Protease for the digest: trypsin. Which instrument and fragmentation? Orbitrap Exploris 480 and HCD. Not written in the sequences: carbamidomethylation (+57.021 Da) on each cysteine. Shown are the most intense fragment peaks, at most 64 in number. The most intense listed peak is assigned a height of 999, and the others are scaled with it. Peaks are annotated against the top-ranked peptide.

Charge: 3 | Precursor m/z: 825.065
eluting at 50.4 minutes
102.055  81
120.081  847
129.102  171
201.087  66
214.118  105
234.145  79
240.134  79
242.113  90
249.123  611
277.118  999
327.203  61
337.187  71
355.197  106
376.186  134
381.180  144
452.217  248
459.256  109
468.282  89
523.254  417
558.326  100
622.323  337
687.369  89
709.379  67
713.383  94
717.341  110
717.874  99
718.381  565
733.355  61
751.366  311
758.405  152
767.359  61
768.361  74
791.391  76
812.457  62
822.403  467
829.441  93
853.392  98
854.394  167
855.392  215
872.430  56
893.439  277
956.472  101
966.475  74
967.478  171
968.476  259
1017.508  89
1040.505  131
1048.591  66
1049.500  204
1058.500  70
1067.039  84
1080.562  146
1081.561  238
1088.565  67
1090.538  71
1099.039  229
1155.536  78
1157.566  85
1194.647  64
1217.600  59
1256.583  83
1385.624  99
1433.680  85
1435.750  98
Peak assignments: {"y(2)": 234.145, "y(3)": 381.180, "y(4)": 452.217, "y(5)": 523.254, "y(6)": 622.323, "y(7)": 751.366, "y(8)": 822.403, "y(9)": 893.439, "y(10)": 1040.505, "y(11)": 1155.536, "y(12)": 1256.583, "y(13)": 1385.624, "y(18)++": 956.472, "y(20)++": 1049.500, "y(21)++": 1099.039, "b(2)": 277.118, "b(3)": 376.186, "b(10)": 1088.565, "b(11)": 1217.600, "b(13)": 1433.680, "b(13)++": 717.341, "y(1)-H2O": 129.102, "y(5)-CH4SO": 459.256, "y(6)-CH4SO": 558.326, "y(7)-CH4SO": 687.369, "y(7)-H2O": 733.355, "y(8)-CH4SO": 758.405, "y(9)-CH4SO": 829.441, "y(20)-CH4SO++": 1017.508, "y(21)-CH4SO++": 1067.039, "a(2)": 249.123, "internal-AE": 201.087, "imm E": 102.055, "imm F": 120.081}
Putative peptide: FEVGEGIEKVETDFAAEVAAM[+15.9949]SK, confident
Molecular formula: C108H169N25O39S; Explained intensity: 67%; Cleavages seen: 15 of 22; Precursor neutral mass: 2472.173 Da